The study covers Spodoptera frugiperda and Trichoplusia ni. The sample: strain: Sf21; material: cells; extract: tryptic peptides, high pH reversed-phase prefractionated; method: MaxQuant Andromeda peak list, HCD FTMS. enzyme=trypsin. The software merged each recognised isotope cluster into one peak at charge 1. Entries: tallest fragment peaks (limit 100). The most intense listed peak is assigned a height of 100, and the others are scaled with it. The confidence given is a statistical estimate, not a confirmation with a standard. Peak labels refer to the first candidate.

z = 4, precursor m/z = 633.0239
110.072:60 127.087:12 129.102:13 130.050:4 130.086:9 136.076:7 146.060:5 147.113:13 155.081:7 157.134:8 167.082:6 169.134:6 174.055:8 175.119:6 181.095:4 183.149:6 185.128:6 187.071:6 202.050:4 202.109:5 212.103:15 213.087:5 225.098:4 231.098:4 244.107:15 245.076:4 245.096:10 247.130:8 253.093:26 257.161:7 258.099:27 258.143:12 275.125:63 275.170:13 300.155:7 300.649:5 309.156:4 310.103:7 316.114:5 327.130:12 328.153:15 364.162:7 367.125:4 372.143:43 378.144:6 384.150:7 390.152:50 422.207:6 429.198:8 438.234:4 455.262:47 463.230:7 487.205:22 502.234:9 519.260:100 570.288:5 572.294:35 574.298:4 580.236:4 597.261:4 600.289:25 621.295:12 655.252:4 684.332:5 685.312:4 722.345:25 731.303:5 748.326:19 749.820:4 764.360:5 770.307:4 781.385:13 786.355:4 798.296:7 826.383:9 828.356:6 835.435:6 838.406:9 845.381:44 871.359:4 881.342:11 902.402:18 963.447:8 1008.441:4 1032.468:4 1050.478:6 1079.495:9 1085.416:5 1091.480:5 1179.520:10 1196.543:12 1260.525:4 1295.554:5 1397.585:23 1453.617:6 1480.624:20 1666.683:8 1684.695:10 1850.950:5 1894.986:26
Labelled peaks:
147.113	y1
275.170	y2
422.207	y3
519.260	y4
748.326	y6
845.381	y7
902.402	y8
275.125	b2
390.152	b3
487.205	b4
244.107	b4++
600.289	b5
300.649	b5++
826.383	b7
963.447	b8
1050.478	b9
1179.520	b10
1397.585	b11
749.820	b12++
1684.695	b14
129.102	y1-H2O
130.086	y1-NH3
257.161	y2-H2O
258.143	y2-NH3
455.262	y4-CH4SO
502.234	y4-NH3
570.288	y5-CH4SO
684.332	y6-CH4SO
731.303	y6-NH3
781.385	y7-CH4SO
828.356	y7-NH3
838.406	y8-CH4SO
372.143	b3-H2O
1032.468	b9-H2O
1480.624	b12-H2O
1666.683	b14-H2O
247.130	a2
572.294	a5
127.087	GP-CO internal
155.081	GP internal
187.071	EG internal
212.103	PN internal
213.087	DP internal
225.098	HS internal
231.098	TE internal
245.096	PM(ox) internal
253.093	HD internal
327.130	PND internal
364.162	PEH internal
384.150	GPND internal
463.230	HDPL internal
574.298	PLPEH internal
580.236	PEHSE internal
110.072	imm. H
Proposed peptides:
- HHDPLPEHSEW(diox)TEGPNDPM(ox)QK 0.90
Modified residues: dioxidation on W11 and oxidation on M19
Elemental formula: C107H153N31O39S
Calculated monoisotopic mass: 2528.0663 Da
Error: +0.1 ppm
Matched intensity: 73%
Cleavages seen: 17 of 20
Protein: Ribosome-binding protein 1 isoform X1 (LOC118275350, A0A9R0DQW3)
Observed mass: 2528.066 Da
Order taken from the database: P6-E7, N16-D17